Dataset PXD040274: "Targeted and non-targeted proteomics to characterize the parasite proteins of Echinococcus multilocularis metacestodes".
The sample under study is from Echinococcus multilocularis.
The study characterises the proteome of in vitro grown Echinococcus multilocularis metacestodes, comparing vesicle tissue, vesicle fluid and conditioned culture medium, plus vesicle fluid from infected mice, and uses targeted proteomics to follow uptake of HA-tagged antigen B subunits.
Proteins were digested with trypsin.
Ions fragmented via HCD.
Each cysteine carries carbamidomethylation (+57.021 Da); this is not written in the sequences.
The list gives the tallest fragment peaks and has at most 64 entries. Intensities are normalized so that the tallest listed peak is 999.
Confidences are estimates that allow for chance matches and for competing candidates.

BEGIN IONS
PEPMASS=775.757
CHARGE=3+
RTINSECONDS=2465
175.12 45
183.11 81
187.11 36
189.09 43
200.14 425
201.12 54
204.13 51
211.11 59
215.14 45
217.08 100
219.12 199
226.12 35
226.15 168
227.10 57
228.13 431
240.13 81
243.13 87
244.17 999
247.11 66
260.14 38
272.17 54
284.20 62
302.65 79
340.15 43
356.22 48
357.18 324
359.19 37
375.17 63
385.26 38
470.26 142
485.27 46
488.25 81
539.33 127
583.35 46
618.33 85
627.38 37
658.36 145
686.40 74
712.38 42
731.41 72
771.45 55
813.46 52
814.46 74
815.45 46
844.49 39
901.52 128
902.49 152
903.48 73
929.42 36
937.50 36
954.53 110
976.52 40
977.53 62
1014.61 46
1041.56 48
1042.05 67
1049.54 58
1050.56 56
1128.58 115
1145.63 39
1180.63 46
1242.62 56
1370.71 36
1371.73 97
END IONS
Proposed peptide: NLELLEKNPEMLGLLMKDPK
Conf.: 99%
PTMs: none; Molecular formula: C103H177N25O31S2; Share of listed intensity explained: 65%; Cleavages seen: 14 of 19; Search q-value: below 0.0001; Order taken from the database: N1-L2, K7-N8, P9-E10, M16-K17, P19-K20
Ions assigned:
200.14,a2
211.11,b2-NH3
215.14,LE-CO internal
226.15,y2-H2O
227.10,PE internal
228.13,b2
243.13,LE internal
244.17,y2
260.14,MK internal
284.20,LGL internal
340.15,b3-NH3
356.22,LEL internal
357.18,b3
359.19,y3
375.17,MKD internal
470.26,b4
485.27,LEKN internal
488.25,LMKD internal
583.35,b5
618.33,y5
712.38,b6
731.41,y6
844.49,y7
901.52,y8
937.50,b8-NH3
954.53,b8
976.52,y17-NH3 2+
1014.61,y9
1041.56,b18 2+
1042.05,b18 2+ M+1
1145.63,y10
1180.63,b10
1371.73,y12